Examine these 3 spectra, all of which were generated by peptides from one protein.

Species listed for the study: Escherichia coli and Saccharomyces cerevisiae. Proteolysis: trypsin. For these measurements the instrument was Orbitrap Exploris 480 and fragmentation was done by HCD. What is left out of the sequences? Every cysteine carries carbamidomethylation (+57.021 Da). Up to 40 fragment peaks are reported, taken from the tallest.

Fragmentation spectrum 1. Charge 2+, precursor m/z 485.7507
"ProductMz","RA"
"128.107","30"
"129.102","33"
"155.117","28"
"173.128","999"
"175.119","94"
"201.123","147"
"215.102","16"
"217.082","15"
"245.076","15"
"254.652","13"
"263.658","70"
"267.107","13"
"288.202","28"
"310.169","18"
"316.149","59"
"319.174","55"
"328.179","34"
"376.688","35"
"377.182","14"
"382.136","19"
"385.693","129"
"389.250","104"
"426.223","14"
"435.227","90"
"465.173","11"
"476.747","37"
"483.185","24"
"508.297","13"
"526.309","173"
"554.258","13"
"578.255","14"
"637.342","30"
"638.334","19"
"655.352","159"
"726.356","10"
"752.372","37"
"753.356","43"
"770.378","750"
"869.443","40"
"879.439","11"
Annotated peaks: 175.119 -> y_1 +R, 288.202 -> y_2 +I, 389.250 -> y_3 +T, 526.309 -> y_4 +H, 263.658 -> y_4(2+), 655.352 -> y_5 +E, 328.179 -> y_5(2+), 770.378 -> y_6 +D, 385.693 -> y_6(2+), 869.443 -> y_7 +V, 435.227 -> y_7(2+), 201.123 -> b_2 +TV, 316.149 -> b_3 +D, 508.297 -> y_4-H2O, 254.652 -> y_4-H2O(2+), 637.342 -> y_5-H2O, 319.174 -> y_5-H2O(2+), 752.372 -> y_6-H2O, 753.356 -> y_6-NH3, 376.688 -> y_6-H2O(2+), 377.182 -> y_6-NH3(2+), 426.223 -> y_7-H2O(2+), 173.128 -> a_2, 476.747 -> p-H2O(2+), 215.102 -> VD internal, 217.082 -> DE-CO internal, 245.076 -> DE internal, 267.107 -> EH internal, 382.136 -> DEH internal, 483.185 -> DEHT internal
Candidates, best first:
1) TVDEHTIR | 99%

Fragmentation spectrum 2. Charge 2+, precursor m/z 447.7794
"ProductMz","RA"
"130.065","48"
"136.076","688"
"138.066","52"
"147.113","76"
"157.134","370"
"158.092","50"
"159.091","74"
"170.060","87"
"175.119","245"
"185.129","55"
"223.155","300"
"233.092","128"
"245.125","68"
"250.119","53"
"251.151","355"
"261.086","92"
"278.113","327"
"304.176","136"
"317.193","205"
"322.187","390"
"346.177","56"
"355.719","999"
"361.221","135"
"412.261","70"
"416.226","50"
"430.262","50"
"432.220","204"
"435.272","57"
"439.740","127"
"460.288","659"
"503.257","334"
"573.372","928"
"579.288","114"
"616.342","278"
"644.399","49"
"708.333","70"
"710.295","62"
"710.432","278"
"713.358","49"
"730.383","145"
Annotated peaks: 175.119 -> y_1 +R, 361.221 -> y_3 +VS, 460.288 -> y_4 +V, 573.372 -> y_5 +L, 710.432 -> y_6 +H, 355.719 -> y_6(2+), 412.261 -> y_7(2+) +L, 185.129 -> b_2 +AL, 322.187 -> b_3 +H, 435.272 -> b_4 +L, 158.092 -> y_1-NH3, 245.125 -> y_2-NH3, 304.176 -> b_3-H2O, 157.134 -> a_2, 223.155 -> LH-CO internal, 251.151 -> LH internal
Candidates, best first:
1) ALHLVVSR | 99%

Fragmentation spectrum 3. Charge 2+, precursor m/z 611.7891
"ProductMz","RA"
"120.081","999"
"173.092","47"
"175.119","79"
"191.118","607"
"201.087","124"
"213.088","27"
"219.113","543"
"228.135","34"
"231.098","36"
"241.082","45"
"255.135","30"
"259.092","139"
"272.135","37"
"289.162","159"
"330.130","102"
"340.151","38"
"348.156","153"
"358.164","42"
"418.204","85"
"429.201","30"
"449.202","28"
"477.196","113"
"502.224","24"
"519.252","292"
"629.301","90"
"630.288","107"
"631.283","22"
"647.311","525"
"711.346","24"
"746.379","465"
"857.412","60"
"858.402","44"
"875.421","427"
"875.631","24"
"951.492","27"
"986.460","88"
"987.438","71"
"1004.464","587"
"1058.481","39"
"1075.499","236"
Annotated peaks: 175.119 -> y_1 +R, 289.162 -> y_2 +N, 418.204 -> y_3 +E, 519.252 -> y_4 +T, 647.311 -> y_5 +Q, 746.379 -> y_6 +V, 875.421 -> y_7 +E, 1004.464 -> y_8 +E, 1075.499 -> y_9 +A, 219.113 -> b_2 +FA, 348.156 -> b_3 +E, 477.196 -> b_4 +E, 272.135 -> y_2-NH3, 502.224 -> y_4-NH3, 629.301 -> y_5-H2O, 630.288 -> y_5-NH3, 857.412 -> y_7-H2O, 858.402 -> y_7-NH3, 986.460 -> y_8-H2O, 987.438 -> y_8-NH3, 1058.481 -> y_9-NH3, 191.118 -> a_2, 449.202 -> a_4, 173.092 -> AE-CO internal, 201.087 -> AE internal, 213.088 -> TE-H2O internal, 228.135 -> VQ internal, 231.098 -> TE internal, 241.082 -> EE-H2O internal, 259.092 -> EE internal, 330.130 -> AEE internal, 340.151 -> EEV-H2O internal, 358.164 -> EEV internal, 429.201 -> AEEV internal, 120.081 -> immonium F
Candidates, best first:
1) FAEEVQTENR | 99%

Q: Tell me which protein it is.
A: Bifunctional uridylyltransferase/uridylyl-removing enzyme (glnD, Q8X8Y6, Escherichia coli).

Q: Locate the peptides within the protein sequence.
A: ALHLVVSR (275-282), TVDEHTIR (467-474), FAEEVQTENR (577-586).

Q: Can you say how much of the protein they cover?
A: 26 of 890 residues; coverage 3%.